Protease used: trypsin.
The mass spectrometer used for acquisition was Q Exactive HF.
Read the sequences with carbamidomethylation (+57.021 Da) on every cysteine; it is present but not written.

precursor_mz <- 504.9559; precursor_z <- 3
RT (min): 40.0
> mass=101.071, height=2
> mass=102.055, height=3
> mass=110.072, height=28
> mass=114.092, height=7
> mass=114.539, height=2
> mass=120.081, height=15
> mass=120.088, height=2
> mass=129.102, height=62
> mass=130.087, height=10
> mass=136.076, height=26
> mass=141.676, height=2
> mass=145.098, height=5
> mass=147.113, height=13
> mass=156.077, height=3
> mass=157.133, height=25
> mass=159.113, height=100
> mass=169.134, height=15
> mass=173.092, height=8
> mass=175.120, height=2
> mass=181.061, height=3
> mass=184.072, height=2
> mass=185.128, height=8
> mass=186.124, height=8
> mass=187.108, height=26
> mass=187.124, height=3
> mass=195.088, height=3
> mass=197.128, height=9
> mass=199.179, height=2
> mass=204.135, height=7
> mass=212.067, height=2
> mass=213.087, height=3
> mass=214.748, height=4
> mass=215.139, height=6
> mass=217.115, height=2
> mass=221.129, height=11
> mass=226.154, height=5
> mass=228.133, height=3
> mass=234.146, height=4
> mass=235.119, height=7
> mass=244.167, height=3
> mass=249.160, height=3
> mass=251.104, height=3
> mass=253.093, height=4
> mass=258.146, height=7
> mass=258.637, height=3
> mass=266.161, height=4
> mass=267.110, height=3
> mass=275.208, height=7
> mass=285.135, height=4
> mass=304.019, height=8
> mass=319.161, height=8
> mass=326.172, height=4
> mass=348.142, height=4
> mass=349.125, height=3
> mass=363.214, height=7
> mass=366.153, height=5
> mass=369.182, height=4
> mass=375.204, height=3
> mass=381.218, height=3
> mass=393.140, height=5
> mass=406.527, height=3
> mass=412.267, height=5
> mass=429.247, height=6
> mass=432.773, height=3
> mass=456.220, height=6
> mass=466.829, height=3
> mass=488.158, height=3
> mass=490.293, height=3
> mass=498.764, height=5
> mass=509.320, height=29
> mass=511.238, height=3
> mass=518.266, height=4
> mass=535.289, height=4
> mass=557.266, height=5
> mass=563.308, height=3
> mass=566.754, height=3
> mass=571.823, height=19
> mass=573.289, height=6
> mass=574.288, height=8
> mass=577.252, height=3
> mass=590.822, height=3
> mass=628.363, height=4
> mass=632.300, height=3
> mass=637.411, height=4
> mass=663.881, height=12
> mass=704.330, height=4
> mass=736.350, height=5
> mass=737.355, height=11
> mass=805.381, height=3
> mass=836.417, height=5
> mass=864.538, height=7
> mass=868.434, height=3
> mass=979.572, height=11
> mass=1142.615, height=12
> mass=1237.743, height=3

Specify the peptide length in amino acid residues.
13 amino acid residues.

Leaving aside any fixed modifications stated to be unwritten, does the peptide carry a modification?
Yes, the peptide is modified: deamidation on N6.

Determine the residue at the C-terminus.
Lysine [K].

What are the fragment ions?
a2 (159.11) | y1-18 (129.10) | y4 (509.32) | Imm-H (110.07) | b2 (187.11) | Imm-Y (136.08) | int(AI-28) (157.13) | y9^2 (571.82) | y1 (147.11) | y11^2 (663.88) | y8 (979.57) | y1-17 (130.09) | int(AI) (185.13) | y7 (864.54) | int(KPH) (363.21) | y2 (275.21) | b3 (258.15) | int(PH) (235.12) | int(KP) (226.15) | y3 (412.27) | int(YN[+0.9840]N) (393.14) | y10^2 (628.36) | y5 (637.41) | int(HK) (266.16) | b6-17 (632.30) | y9-17^2 (563.31) | y7^2 (432.77) | y8^2 (490.29) | int(NL) (228.13)

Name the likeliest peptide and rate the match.
SVAIYN[+0.9840]NLKPHKK
Posterior probability: 98%

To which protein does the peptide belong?
UDP-N-acetylmuramate--L-alanine ligase (murC, A0AAI8MPB9), residues 324 to 336.

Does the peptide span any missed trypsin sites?
Cleavage was missed after K12, for a total of 1.

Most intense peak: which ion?
The ion at m/z 159.113 is a2, corresponding to the first 2 residues (SV), charge 1+, minus CO.